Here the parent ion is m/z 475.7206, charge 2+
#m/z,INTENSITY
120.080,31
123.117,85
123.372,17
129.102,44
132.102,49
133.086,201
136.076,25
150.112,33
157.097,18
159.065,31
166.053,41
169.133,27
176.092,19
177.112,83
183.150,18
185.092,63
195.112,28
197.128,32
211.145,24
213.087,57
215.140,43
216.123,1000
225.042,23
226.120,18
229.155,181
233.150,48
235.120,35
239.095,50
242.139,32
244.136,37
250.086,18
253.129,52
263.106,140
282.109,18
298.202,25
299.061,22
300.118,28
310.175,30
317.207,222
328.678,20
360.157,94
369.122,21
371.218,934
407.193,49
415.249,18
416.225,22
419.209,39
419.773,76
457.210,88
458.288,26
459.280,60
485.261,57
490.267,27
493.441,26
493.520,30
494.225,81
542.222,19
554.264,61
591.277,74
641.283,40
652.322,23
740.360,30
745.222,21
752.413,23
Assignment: DPSPPPPPM[Oxidation] (confident)
Modified residues: oxidation on M9; Calculated monoisotopic mass: 949.4215 Da; Explained intensity: 16%; Backbone bonds with an ion: 7 of 8; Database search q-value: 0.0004; Source protein: MAP7 domain-containing protein 1 (MAP7D1, Q3KQU3); Precursor neutral mass: 949.427 Da
Annotation: {"263.106": "y(2)", "360.157": "y(3)", "457.210": "y(4)", "494.225": "b(5)", "591.277": "b(6)", "185.092": "a(2)", "554.264": "y(5)", "213.087": "b(2)", "166.053": "y(1)", "300.118": "b(3)", "490.267": "y(5)-64", "282.109": "b(3)-18"}

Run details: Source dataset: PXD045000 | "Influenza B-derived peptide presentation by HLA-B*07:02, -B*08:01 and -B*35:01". Biological source: Homo sapiens. Conditions of this sample: strain: C1R.B*35:01; material: B-lymphoblastoid cells; genotype: transfected with HLA-B*35:01; treatment: uninfected; extract: HLA class I peptides immunopurified with W6/32 antibody; fraction: pool 9. The peptides under study were measured in the absence of a protease digestion step. Acquisition instrument: Q Exactive.